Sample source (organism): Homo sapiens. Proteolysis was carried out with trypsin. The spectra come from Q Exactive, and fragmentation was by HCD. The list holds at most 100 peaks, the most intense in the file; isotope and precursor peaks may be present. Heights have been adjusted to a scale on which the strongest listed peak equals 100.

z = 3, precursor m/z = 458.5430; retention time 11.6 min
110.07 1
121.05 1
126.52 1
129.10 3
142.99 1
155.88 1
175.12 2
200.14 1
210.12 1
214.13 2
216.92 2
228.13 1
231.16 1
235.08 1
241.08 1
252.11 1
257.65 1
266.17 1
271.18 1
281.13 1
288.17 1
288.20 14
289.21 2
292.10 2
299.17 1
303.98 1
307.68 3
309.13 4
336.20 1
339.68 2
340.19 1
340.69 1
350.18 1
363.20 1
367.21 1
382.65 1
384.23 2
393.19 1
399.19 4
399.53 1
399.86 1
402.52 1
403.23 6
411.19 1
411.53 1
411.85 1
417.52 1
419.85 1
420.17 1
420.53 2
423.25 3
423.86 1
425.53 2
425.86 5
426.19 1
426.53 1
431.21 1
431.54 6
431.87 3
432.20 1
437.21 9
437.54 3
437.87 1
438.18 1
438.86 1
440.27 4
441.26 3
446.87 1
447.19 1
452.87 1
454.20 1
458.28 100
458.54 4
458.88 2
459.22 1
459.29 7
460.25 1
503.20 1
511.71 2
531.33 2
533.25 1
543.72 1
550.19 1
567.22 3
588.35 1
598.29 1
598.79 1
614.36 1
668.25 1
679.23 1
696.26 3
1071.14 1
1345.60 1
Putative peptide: (+57.02)-NHEEEM(+15.99)KDLR
Reliability: 0.45
Lower-ranked matches: NH(+57.02)EEEM(+15.99)KDLR (confidence 0.30); anything else (confidence 0.25)
The doubt is over which residue is modified.
Neutral mass: 1372.607 Da
Annotated peaks (best match): {"110.07": "Imm-H", "175.12": "y1", "257.65": "y4-NH3++", "266.17": "y4++", "271.18": "y2-NH3", "281.13": "a2", "288.20": "y2", "289.21": "y2 isotope", "292.10": "b2-NH3", "307.68": "y5-CH4SO++", "309.13": "b2", "339.68": "y5++", "340.19": "y5++ isotope", "403.23": "y3", "437.21": "precursor-CH4SO+++", "437.54": "precursor-CH4SO+++ isotope", "437.87": "precursor-CH4SO+++ 2nd isotope", "452.87": "precursor-NH3+++", "458.54": "precursor+++", "458.88": "precursor+++ isotope", "531.33": "y4", "533.25": "y8++", "543.72": "b8++", "550.19": "b4-NH3", "567.22": "b4", "614.36": "y5-CH4SO", "679.23": "b5-NH3", "696.26": "b5"}